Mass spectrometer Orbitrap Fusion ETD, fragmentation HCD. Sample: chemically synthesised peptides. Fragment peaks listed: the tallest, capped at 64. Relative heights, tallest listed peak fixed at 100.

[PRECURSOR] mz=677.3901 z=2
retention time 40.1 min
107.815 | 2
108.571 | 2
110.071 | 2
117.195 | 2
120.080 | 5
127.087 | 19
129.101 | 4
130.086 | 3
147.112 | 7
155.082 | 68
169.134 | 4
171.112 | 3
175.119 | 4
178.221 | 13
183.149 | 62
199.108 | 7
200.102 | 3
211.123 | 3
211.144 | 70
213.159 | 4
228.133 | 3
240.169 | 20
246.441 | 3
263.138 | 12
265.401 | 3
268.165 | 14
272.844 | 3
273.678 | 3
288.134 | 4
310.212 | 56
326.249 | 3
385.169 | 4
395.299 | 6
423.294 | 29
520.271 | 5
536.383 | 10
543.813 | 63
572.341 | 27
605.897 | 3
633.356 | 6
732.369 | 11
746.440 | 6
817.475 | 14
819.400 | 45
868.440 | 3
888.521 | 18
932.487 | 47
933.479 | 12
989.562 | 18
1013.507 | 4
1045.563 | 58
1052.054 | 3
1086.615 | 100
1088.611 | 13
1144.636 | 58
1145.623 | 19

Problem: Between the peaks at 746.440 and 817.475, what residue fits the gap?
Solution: The spacing comes out at 71.035. That corresponds to alanine (A), residue mass 71.037.

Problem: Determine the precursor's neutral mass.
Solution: Taking the proton mass 1.00728 off the m/z and then multiplying by 2 gives 1352.766 Da.

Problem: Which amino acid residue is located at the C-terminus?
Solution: It is lysine (K).

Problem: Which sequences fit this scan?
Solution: GPIPTAALLQASSK 0.99

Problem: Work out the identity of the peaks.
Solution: 127.087 = a2, 129.101 = y1-H2O, 130.086 = y1-NH3, 147.112 = y1, 155.082 = b2, 240.169 = a3, 268.165 = b3, 520.271 = y5, 543.813 = y11²⁺, 633.356 = y6, 746.440 = y7, 817.475 = y8, 888.521 = y9, 989.562 = y10, 1086.615 = y11